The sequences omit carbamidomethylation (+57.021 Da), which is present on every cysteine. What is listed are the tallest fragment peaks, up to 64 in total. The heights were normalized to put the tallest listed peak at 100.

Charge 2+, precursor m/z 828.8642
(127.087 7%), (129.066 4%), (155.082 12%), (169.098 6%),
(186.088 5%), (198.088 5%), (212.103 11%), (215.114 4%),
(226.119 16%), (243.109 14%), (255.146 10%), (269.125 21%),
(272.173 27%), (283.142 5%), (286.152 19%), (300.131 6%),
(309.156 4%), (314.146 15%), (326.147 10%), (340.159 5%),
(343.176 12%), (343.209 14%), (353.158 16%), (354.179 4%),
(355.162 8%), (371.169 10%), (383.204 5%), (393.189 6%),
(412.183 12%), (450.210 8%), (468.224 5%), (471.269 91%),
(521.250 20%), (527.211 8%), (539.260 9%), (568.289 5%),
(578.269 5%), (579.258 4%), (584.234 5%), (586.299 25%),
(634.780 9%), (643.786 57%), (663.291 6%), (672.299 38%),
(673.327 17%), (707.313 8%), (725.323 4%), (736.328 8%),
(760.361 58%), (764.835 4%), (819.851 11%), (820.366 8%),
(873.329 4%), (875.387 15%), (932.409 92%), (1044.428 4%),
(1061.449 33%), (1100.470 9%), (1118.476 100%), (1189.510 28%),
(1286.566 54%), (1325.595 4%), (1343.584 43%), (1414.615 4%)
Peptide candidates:
  GAGGAGPAGEGDSSN[+0.9840]GAAPR (confidence 99%)
PTMs: deamidation on N15
Formula: C64H101N23O29
Error: +0.2 ppm
Intensity explained: 89%
Bond coverage: 16 of 19
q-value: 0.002
From protein: Vacuolar protein sorting-associated protein 74 (FUG_LOCUS356339, A0A4U9FDY5)
Position in protein: 55-74
Precursor neutral mass: 1655.714 Da
Order taken from the database: G1-A2, G16-A17, P19-R20
Identified fragments:
  1118.476 y_12
  932.409 y_10
  471.269 y_5
  760.361 y_8
  643.786 y_14++
  1286.566 y_14
  1343.584 y_15
  672.299 y_15++
  1061.449 y_11
  1189.510 y_13
  272.173 y_2
  586.299 y_6
  521.250 b_8-H2O
  286.152 a_5
  673.327 y_7
  353.158 b_6-H2O
  226.119 internal-AGP
  314.146 b_5
  875.387 y_9
  343.209 y_3
  243.109 b_4
  412.183 internal-PAGEG
  343.176 a_6
  155.082 internal-GP
  255.146 y_2-NH3
  371.169 b_6
  634.780 y_14-H2O++
  539.260 b_8
  1100.470 y_12-H2O
  355.162 internal-PAGE
  707.313 b_10-H2O
  450.210 b_7-H2O
  736.328 y_17++
  527.211 internal-PAGEGD
  127.087 internal-GP-CO
  663.291 y_15-H2O++
  169.098 internal-PA
  186.088 b_3
  283.142 internal-GAGP
  468.224 b_7
  578.269 b_9-H2O
  129.066 b_2
  1414.615 y_16
  215.114 a_4
  1044.428 y_11-NH3
  725.323 b_10
  764.835 y_18++

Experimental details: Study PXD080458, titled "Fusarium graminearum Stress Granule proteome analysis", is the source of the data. The sample material stems from Fusarium graminearum. Sample details: extract: stress granule-enriched fraction. Proteolysis was carried out with trypsin. Instrument | Q Exactive.